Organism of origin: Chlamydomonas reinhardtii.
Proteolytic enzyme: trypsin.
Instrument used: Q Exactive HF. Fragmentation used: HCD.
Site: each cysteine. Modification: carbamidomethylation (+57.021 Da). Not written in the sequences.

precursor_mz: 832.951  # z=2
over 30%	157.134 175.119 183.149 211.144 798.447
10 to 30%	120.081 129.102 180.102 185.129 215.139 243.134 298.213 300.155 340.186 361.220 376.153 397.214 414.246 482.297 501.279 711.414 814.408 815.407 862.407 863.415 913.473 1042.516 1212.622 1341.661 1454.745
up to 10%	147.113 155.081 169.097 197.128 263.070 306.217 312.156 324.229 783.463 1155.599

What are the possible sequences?
LPLEGLEDSPLSPAAR
P(correct): 99%

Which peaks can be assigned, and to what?
a2 (183.149), b2 (211.144), y8 (798.447), y1 (175.119), y7 (711.414), y12 (1212.622), y4 (414.246), internal-PLE (340.186), y13 (1341.661), y9 (913.473), internal-LE (243.134), y10 (1042.516), internal-LEG (300.155), y14 (1454.745), internal-LE-CO (215.139), y5 (501.279), b3-H2O (306.217), b3 (324.229), internal-PA (169.097), y11 (1155.599)

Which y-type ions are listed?
y1, y4, y5, y7, y8, y9, y10, y11, y12, y13 and y14.

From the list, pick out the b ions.
b2 and b3.

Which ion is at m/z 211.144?
The annotation at m/z 211.144 is b2, which stands for the first 2 residues (LP), charge 1+.

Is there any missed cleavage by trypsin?
No site was missed.